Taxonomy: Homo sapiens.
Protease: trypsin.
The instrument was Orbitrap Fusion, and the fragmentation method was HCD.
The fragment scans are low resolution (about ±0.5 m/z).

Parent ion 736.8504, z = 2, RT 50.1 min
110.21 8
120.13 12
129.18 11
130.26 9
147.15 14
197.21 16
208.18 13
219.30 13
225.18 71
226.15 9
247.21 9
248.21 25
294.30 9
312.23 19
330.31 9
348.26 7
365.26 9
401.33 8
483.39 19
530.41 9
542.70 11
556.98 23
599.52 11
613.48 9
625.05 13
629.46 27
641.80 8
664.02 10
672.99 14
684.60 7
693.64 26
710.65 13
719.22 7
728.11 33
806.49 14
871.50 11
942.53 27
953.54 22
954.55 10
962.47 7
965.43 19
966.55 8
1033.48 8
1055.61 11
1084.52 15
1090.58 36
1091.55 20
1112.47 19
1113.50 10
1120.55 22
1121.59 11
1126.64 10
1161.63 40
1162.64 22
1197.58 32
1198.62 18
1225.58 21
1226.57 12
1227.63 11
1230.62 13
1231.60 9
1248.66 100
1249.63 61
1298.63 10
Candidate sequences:
* SHSAHFFEFLTK, carrying a sodium ion in place of a proton (+21.982 Da) at an undetermined site - 90%
Precursor neutral mass: 1471.686 Da
Marked peaks:
ion	m/z
y1+	147.15
y2+	248.21
y6+	806.49
y7+	953.54
y8+	1090.58
y9+	1161.63
y10+	1248.66
y10++	625.05
y11++	693.64
b2+	225.18
b3+	312.23
b8+	965.43
b8++	483.39
b9+	1112.47
b9++	556.98
b10+	1225.58
b10++	613.48
b11++	664.02
y1-H2O+	129.18
y10-H2O+	1230.62
y11-H2O++	684.60
b4-H2O+	365.26
a2+	197.21
a9+	1084.52
a10+	1197.58
a11+	1298.63
p-H2O++	728.11
immonium H	110.21
immonium F	120.13
y7+ iso1	954.55
b8+ iso1	966.55
y8+ iso1	1091.55
b9+ iso1	1113.50
y9+ iso1	1162.64
b10+ iso1	1226.57
y10+ iso1	1249.63